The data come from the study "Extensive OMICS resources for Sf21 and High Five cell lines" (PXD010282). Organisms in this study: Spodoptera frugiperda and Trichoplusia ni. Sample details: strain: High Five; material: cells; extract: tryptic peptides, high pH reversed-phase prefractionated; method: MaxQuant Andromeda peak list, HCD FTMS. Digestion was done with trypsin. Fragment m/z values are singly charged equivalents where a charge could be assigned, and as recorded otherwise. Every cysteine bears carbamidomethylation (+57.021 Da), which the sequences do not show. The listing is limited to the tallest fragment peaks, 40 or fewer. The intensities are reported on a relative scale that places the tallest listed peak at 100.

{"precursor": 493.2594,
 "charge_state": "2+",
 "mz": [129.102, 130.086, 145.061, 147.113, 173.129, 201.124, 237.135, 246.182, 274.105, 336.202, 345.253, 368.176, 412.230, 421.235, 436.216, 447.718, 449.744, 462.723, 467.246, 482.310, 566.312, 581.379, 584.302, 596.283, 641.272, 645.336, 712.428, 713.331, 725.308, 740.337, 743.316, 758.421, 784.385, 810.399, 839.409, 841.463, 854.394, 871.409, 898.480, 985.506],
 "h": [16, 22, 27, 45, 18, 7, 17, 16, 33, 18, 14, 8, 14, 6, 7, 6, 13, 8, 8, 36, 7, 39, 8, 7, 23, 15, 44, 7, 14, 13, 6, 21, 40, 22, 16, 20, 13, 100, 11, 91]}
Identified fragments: 147.11 -> y(1) | 246.18 -> y(2) | 345.25 -> y(3) | 482.31 -> y(4) | 581.38 -> y(5) | 841.46 -> y(7) | 421.24 -> y(7)^2 | 898.48 -> y(8) | 449.74 -> y(8)^2 | 145.06 -> b(2) | 274.11 -> b(3) | 641.27 -> b(6) | 740.34 -> b(7) | 839.41 -> b(8) | 129.10 -> y(1)-H2O | 130.09 -> y(1)-NH3 | 412.23 -> y(7)-H2O^2 | 237.14 -> VH internal | 336.20 -> VHV internal | 368.18 -> MVH internal | 467.25 -> MVHV internal
Sequence: SGEMVHVVK
Match confidence: very strong
Error: -2.0 ppm
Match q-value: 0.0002
Protein's organism: Trichoplusia ni
Observed mass: 984.504 Da
Residues whose order the peaks leave open: none